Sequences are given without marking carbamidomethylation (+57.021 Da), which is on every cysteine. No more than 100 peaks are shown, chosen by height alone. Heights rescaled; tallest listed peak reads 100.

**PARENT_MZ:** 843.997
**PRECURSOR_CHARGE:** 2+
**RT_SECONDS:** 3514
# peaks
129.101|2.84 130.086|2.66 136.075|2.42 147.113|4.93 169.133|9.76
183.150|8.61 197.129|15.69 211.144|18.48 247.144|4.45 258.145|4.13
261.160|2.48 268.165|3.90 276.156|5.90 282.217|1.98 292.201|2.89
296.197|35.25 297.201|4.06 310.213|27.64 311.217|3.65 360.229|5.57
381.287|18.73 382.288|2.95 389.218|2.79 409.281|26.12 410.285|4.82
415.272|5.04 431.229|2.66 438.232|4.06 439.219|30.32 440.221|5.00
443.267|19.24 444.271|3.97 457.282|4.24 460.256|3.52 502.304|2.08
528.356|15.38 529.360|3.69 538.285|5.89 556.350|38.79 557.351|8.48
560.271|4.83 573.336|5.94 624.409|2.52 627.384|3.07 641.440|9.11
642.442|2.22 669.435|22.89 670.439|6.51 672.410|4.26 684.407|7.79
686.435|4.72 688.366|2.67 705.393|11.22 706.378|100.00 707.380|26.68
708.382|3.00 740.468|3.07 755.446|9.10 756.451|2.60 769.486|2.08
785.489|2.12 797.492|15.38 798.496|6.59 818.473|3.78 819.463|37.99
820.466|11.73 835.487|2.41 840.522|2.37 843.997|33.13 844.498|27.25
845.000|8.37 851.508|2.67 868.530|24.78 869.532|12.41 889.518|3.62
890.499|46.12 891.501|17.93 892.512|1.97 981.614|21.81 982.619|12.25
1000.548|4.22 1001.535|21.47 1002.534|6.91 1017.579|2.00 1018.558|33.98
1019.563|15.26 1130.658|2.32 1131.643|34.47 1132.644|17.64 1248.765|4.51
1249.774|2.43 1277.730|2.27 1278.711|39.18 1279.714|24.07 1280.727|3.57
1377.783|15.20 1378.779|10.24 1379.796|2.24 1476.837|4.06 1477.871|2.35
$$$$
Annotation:
* 706.378 = y_6
* 890.499 = y_8
* 1278.711 = y_11
* 556.350 = b_5
* 819.463 = y_7
* 296.197 = int. PVV
* 1131.643 = y_10
* 1018.558 = y_9
* 843.997 = precursor²⁺
* 439.219 = y_3
* 310.213 = b_3
* 844.498 = precursor²⁺ 13C
* 707.380 = y_6 13C
* 409.281 = b_4
* 868.530 = b_8
* 1279.714 = y_11 13C
* 669.435 = b_6
* 981.614 = b_9
* 1001.535 = y_9-NH3
* 443.267 = int. PVVF
* 381.287 = a_4
* 211.144 = b_2
* 891.501 = y_8 13C
* 1132.644 = y_10 13C
* 197.129 = int. PV
* 528.356 = a_5
* 797.492 = b_7
* 1019.563 = y_9 13C
* 1377.783 = y_12
* 869.532 = b_8 13C
* 982.619 = b_9 13C
* 820.466 = y_7 13C
* 1378.779 = y_12 13C
* 169.133 = int. PV-CO
* 641.440 = a_6
* 183.150 = a_2
* 557.351 = b_5 13C
* 845.000 = precursor²⁺ 13C2
* 684.407 = int. PVVFLQ
* 1002.534 = y_9-NH3 13C
* 798.496 = b_7 13C
* 670.439 = b_6 13C
* 276.156 = y_2
* 538.285 = y_4
* 360.229 = int. VFL
* 440.221 = y_3 13C
* 147.113 = y_1
* 560.271 = int. PAVYQ[Deamidated]
* 410.285 = b_4 13C
* 1248.765 = b_12
* 247.144 = int. VF
* 258.145 = y_2-H2O
* 297.201 = int. PVV 13C
* 1476.837 = y_13
* 444.271 = int. PVVF 13C
* 268.165 = int. PAV
* 529.360 = a_5 13C
* 311.217 = b_3 13C
* 1280.727 = y_11 13C2
* 460.256 = int. FLQA
* 708.382 = y_6 13C2
* 382.288 = a_4 13C
* 292.201 = b_3-H2O
* 129.101 = y_1-H2O
* 389.218 = int. FLQ
* 851.508 = b_8-NH3
* 130.086 = y_1-NH3
* 431.229 = int. PAVY
* 261.160 = int. FL
* 1249.774 = b_12 13C
* 136.075 = Imm-Y
* 835.487 = precursor-NH3²⁺
* 642.442 = a_6 13C
* 282.217 = a_3
* 892.512 = y_8 13C2
Potential peptides:
1) LPVVFLQAIPAVYQ[Deamidated]K (0.99)
PTMs: deamidation on Q14
Monoisotopic mass: 1685.9756 Da
Intensity explained: 92%
Backbone bonds with an ion: 12 of 14
Taxon: Homo sapiens
Neutral mass: 1685.979 Da
Residues whose order the peaks leave open: L1-P2, P10-A11

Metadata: The sample derives from Homo sapiens. The proteins underwent trypsin digestion. Ion dissociation was performed by HCD.